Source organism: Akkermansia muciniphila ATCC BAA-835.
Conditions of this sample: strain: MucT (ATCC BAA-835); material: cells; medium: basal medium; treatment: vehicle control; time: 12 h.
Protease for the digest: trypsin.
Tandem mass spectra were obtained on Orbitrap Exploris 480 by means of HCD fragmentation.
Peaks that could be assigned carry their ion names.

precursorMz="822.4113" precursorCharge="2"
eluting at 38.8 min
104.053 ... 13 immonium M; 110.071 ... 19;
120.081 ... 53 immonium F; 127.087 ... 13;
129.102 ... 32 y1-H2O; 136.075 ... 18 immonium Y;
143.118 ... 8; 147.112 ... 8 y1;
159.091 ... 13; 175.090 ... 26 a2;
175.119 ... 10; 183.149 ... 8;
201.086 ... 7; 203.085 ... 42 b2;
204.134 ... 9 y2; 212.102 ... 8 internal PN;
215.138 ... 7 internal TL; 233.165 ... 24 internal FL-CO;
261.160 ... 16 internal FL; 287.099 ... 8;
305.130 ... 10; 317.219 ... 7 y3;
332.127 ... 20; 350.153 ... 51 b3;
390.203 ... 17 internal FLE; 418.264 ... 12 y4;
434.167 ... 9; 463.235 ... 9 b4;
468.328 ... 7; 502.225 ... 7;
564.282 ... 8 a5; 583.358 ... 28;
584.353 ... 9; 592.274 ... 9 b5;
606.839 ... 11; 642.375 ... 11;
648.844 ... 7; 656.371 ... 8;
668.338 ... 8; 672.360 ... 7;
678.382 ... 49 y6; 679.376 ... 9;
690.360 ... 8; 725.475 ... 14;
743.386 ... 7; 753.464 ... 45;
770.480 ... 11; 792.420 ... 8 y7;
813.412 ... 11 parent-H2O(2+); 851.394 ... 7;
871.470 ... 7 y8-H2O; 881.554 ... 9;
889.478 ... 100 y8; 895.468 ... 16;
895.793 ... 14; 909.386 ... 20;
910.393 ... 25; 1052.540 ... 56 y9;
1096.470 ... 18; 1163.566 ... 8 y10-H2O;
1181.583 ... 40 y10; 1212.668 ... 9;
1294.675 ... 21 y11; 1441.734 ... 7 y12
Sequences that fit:
- AMFLEYPNPYTLGK, probability 0.99
PTMs: none
Formula: C78H114N16O21S
Monoisotopic mass: 1642.8065 Da
Error: +0.9 ppm
Share of listed intensity explained: 61%
Backbone bonds with an ion: 11 of 13
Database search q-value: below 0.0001
Protein match: Glycoside hydrolase family 31 (Amuc_1008, B2UQU9)
Order not shown by the fragments: A1-M2, P9-Y10